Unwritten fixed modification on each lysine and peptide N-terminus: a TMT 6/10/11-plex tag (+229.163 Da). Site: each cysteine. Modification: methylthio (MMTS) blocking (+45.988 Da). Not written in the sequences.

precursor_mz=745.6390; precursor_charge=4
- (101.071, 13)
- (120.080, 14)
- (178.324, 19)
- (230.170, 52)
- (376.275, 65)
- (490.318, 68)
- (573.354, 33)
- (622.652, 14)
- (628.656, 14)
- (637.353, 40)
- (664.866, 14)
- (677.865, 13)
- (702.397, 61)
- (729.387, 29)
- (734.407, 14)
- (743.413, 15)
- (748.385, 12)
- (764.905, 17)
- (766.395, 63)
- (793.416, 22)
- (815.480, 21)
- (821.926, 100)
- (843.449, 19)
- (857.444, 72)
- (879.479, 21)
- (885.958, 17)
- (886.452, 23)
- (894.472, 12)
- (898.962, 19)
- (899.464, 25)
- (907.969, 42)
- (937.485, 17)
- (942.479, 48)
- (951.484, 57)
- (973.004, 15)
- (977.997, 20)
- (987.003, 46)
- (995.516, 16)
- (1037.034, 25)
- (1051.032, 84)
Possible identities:
- LEEISERLEEAGGATSAQIEM[+15.9949]NK (99%)
Modifications: oxidation on M21
Monoisotopic mass: 2978.5272 Da
Intensity explained: 81%
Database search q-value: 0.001
Measured neutral mass: 2978.527 Da
Order not shown by the fragments: L1-E9
Labelled peaks: 101.071 immonium Q, 230.170 intact tag, 376.275 y1, 490.318 y2, 573.354 y3-64, 637.353 y3, 664.866 b9(2+), 702.397 y4-64, 729.387 b10(2+), 748.385 y4-18, 764.905 b11(2+), 766.395 y4, 793.416 b12(2+), 815.480 y5-64, 821.926 b13(2+), 857.444 b14(2+), 879.479 y5, 898.962 b15-18(2+), 899.464 b15-17(2+), 907.969 b15(2+), 942.479 b16-18(2+), 951.484 b16(2+), 977.997 b17-18(2+), 987.003 b17(2+), 1051.032 b18(2+)

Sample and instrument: The sample originates from Mus musculus. Recorded for this sample: strain: C57BL/6J; material: quadriceps muscle; extract: TiO2 phosphopeptide enrichment (acetyl-lysine flow-through); sex: female; mixed groups: young, aged, aged + Corylin, pooled reference. The sample was digested using trypsin. The mass spectrometer used for acquisition was Orbitrap Fusion Lumos.